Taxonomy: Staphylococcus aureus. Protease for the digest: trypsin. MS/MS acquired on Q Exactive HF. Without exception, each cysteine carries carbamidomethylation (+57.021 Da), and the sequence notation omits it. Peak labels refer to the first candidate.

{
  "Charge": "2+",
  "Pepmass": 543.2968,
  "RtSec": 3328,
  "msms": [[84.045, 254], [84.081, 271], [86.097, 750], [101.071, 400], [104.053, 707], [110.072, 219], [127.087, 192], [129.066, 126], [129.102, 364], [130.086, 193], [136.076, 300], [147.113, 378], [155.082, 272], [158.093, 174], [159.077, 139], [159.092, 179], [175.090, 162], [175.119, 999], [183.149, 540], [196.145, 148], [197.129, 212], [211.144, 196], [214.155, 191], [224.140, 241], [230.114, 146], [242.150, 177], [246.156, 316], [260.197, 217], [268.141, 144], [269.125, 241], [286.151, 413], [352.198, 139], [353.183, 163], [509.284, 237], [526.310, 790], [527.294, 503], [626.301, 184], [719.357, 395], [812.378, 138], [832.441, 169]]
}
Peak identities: 147.113 -> y1 +K | 260.197 -> y2 +L | 719.357 -> y6 | 832.441 -> y7 +I | 130.086 -> y1-NH3 | 129.102 -> a2 | 84.045 -> imm(E-H2O) | 84.081 -> imm(K-NH3) | 86.097 -> imm(L/I)
Leading candidate: VGPINSEELK
Estimated probability: 85%
Precursor error: +2.4 ppm; Observed mass: 1084.579 Da; Specificity: one end was not made by the enzyme